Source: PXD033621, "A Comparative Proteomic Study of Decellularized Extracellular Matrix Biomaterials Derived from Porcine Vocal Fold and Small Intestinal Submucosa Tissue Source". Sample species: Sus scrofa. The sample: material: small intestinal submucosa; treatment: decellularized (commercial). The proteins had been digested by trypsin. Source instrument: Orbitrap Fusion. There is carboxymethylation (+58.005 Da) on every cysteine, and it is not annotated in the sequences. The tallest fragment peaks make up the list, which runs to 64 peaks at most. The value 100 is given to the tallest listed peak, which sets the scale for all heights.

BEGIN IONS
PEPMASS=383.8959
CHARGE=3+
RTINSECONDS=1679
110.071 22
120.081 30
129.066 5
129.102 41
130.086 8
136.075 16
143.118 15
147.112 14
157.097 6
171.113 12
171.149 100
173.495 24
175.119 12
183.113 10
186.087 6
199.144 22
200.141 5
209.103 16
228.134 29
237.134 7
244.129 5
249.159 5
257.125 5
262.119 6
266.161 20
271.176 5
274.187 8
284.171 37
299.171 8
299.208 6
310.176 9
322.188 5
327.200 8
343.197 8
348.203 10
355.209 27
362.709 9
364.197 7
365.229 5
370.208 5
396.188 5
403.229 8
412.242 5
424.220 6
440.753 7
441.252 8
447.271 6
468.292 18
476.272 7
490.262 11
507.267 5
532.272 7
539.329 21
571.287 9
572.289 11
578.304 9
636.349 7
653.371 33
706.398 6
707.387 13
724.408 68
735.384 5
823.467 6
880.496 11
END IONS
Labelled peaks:
immonium H	110.07
int AG	129.07
y1-H2O	129.10
y1-NH3	130.09
int VA-CO	143.12
y1	147.11
int GV	157.10
int VA	171.11
a2	171.15
int AN	186.09
b2	199.14
int AH	209.10
int VAG	228.13
int ANA	257.13
y2-H2O	266.16
y2	284.17
int NAL	299.17
a4	299.21
int LAH	322.19
b4	327.20
y3	355.21
y7^2+	362.71
int ANAL	370.21
y8^2+	412.24
y9^2+	440.75
y9^2+ iso1	441.25
y4	468.29
y10^2+	476.27
y5	539.33
y6-NH3	636.35
y6	653.37
y7-NH3	707.39
y7	724.41
y9	880.50
Proposed sequence: VVAGVANALAHK
Probability correct: 99%
Also possible: n/a
Modified residues: none | Calculated monoisotopic mass: 1148.6666 Da | Precursor mass error: -0.6 ppm | Precursor neutral mass: 1148.666 Da | Residues the ladder does not order: none